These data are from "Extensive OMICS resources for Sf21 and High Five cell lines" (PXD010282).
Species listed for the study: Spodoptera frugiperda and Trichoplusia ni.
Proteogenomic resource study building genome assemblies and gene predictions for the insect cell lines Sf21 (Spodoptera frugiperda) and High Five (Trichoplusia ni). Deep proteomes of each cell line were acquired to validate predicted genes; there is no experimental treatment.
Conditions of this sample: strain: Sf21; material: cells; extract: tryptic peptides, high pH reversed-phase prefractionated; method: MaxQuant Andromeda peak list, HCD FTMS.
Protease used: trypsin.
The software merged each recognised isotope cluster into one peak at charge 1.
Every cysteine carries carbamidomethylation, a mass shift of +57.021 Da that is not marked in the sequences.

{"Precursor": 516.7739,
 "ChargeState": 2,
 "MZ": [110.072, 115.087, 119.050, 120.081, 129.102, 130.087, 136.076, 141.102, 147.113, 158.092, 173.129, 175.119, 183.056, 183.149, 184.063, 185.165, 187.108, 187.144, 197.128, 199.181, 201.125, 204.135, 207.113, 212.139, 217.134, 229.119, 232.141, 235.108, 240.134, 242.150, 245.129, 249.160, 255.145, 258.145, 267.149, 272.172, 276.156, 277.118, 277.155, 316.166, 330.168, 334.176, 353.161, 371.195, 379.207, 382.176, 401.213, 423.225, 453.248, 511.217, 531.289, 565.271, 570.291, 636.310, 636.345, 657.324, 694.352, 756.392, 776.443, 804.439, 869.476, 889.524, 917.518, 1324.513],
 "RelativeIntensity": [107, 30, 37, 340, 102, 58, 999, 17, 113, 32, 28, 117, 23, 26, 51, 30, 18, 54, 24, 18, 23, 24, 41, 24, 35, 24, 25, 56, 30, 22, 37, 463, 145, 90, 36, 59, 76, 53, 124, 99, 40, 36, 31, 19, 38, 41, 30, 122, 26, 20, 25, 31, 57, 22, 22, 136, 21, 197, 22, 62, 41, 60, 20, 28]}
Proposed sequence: YLVSFFEK (confidence 0.99)
Mods: none
Precursor mass error: +0.4 ppm
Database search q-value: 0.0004
Neutral mass: 1031.533 Da
Matched peaks:
147.113 → y1
276.156 → y2
423.225 → y3
570.291 → y4
657.324 → y5
756.392 → y6
869.476 → y7
277.155 → b2
129.102 → y1-H2O
130.087 → y1-NH3
258.145 → y2-H2O
249.160 → a2
187.108 → int(VS)
207.113 → int(SF-CO)
235.108 → int(SF)
277.118 → int(FE)
316.166 → int(VSF-H2O)
334.176 → int(VSF)
382.176 → int(SFF)
511.217 → int(SFFE)
120.081 → imm(F)
136.076 → imm(Y)